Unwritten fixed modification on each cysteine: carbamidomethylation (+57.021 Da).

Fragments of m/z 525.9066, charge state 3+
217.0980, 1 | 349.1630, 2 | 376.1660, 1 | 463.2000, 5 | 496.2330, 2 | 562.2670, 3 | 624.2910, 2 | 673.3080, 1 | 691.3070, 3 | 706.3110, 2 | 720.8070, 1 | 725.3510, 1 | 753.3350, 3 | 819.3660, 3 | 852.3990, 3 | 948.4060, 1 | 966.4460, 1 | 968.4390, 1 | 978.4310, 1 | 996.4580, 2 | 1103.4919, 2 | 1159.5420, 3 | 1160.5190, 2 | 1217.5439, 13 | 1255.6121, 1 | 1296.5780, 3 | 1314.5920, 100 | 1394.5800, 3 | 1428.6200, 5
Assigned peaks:
internal PGGH 349.16
y3 376.17
y4 463.20
internal PGGHF 496.23
y5 562.27
internal PGGHFQ 624.29
y6-H2O 673.31
y6 691.31
y13-NH3++ 706.31
y7 819.37
y8 966.45
y9 1103.49
y10 1160.52
y11 1217.54
y12-H2O 1296.58
y12 1314.59
y13 1428.62
What it could be:
#1 FNPGGHFQEVSGYH - 99%
PTMs: none
Formula: C72H94N20O21
Monoisotopic mass: 1574.6902 Da
Matched intensity: 88%
Bonds covered: 11 of 13
Precursor neutral mass: 1574.698 Da

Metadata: The sample was sourced from Phytophthora nicotianae. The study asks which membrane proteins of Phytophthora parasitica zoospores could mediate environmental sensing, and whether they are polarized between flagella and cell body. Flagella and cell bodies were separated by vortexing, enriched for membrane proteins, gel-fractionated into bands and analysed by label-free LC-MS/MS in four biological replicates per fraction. Conditions of this sample: material: zoospore flagella membrane fraction; time: zoospore stage; medium: V8 liquid medium, then 2% water agar for 7 days, zoospores released in water; extract: membrane-enriched (Mem-PER), SDS-PAGE gel band in-gel tryptic digest. The digest was prepared with trypsin. Spectra from timsTOF Pro.